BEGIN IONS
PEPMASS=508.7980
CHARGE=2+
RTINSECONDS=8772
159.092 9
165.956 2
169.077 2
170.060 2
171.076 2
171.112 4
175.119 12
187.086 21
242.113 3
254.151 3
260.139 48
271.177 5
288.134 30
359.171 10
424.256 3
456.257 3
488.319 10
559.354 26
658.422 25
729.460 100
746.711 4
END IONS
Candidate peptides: {"TWAVASILR": "near certain"}
Modified residues: none
Formula: C47H77N13O12
Mass error: -0.0 ppm
Intensity explained: 86%
Backbone bonds with an ion: 5 of 8
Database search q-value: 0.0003
Measured neutral mass: 1015.581 Da
Explained peaks: 175.12 (y_1); 488.32 (y_4); 559.35 (y_5); 658.42 (y_6); 729.46 (y_7); 288.13 (b_2); 359.17 (b_3); 271.18 (y_2-NH3); 260.14 (a_2); 171.11 (int(AV)); 159.09 (immonium W)

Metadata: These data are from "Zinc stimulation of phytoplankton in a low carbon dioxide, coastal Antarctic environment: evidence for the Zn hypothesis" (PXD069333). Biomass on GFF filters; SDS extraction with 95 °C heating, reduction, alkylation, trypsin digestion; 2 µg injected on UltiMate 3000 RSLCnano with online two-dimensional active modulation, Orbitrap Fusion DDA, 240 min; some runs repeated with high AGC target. The protease here was trypsin. Mass spectrometer: Orbitrap Fusion.